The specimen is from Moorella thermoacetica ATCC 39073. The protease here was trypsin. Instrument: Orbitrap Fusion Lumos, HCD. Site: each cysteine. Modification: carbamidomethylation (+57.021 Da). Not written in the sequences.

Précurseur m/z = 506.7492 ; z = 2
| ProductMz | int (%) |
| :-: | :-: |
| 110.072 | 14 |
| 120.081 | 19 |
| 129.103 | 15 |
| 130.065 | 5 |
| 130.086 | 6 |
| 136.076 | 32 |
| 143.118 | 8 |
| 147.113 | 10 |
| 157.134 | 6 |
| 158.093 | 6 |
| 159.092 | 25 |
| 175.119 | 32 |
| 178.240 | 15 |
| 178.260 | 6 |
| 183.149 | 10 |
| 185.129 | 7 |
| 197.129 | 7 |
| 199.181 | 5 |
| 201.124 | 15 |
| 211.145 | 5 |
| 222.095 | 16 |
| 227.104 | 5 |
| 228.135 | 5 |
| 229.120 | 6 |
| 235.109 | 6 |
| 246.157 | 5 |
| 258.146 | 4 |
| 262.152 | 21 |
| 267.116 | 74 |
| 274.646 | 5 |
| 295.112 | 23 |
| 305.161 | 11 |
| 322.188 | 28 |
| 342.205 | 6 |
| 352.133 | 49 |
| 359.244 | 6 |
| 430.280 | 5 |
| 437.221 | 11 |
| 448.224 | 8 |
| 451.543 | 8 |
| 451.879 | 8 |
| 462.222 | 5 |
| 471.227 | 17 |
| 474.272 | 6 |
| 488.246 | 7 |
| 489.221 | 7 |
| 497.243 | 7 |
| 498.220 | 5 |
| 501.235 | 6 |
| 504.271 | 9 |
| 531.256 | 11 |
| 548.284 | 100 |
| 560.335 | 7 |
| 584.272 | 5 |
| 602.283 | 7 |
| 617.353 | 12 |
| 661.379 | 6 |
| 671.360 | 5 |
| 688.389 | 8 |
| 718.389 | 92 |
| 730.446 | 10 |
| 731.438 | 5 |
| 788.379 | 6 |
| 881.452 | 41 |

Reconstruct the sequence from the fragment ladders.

Precursor m/z 506.7492 at 2+ works out to 1011.484 Da neutral mass.

From the C-terminus, the y series, with water plus one proton (19.018) as its origin:
y1 175.119: +156.101 = R
y2 322.188: +147.069 = F
y4 548.284: +226.096 = possibly E + P
y6 718.389: +170.105 = possibly A + V, or G + L/I
y7 881.452: +163.063 = Y
Gap from the last y ion to MH+: 131.04 = M

Reading the b ions from the N-terminus, with a proton (1.007) as the start:
b2 295.112: +294.105 = possibly F + M(+15.99), or M + Y
b3 352.133: +57.021 = G

Given the precursor mass, the b ion at 352.133 and the y ion at 548.284 break bonds that are 113.08 apart: L/I

What the steps support is MYGL(226.096 Da)FR; they leave the rest open. Read L as L or I.

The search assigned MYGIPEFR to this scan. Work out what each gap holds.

The gap of 226.096 is PE, calculated 226.095.
The peptide's calculated mass is 1011.485 Da.

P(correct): 0.99
Annotated peaks: 548.284 [y4], 718.389 [y6], 267.116 [a2], 352.133 [b3], 881.452 [y7], 175.119 [y1], 136.076 [Imm-Y], 322.188 [y2], 295.112 [b2], 120.081 [Imm-F], 531.256 [y4-NH3], 305.161 [y2-NH3], 183.149 [internal IP-CO], 158.093 [y1-NH3], 227.104 [internal PE], 274.646 [y4++], 211.145 [internal IP]